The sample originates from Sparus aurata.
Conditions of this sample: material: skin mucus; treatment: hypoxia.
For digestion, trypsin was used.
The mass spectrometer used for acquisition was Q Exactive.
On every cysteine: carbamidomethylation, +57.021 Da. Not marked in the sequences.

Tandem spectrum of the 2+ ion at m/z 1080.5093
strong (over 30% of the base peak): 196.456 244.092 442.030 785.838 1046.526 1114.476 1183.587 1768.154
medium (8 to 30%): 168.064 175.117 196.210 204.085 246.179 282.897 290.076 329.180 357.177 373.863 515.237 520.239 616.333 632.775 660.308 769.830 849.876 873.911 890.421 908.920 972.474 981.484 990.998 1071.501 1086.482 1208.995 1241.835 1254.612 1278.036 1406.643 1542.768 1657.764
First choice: AGDLFSAEDAHPTGTGGGGIMAK (prob. 90%)
Elemental formula: C91H142N26O33S | From protein: PRA1 family protein (RABAC1, A0A671Z124) | Residues the ladder does not order: A1-D3, F5-D9, P12-G19, I20-K23
Assignments: 244.092 [b3], 329.180 [a4], 357.177 [b4], 849.876 [b19++], 1046.526 [y12], 1071.501 [precursor-H2O++], 1086.482 [a11], 1114.476 [b11], 1183.587 [y13], 1254.612 [y14]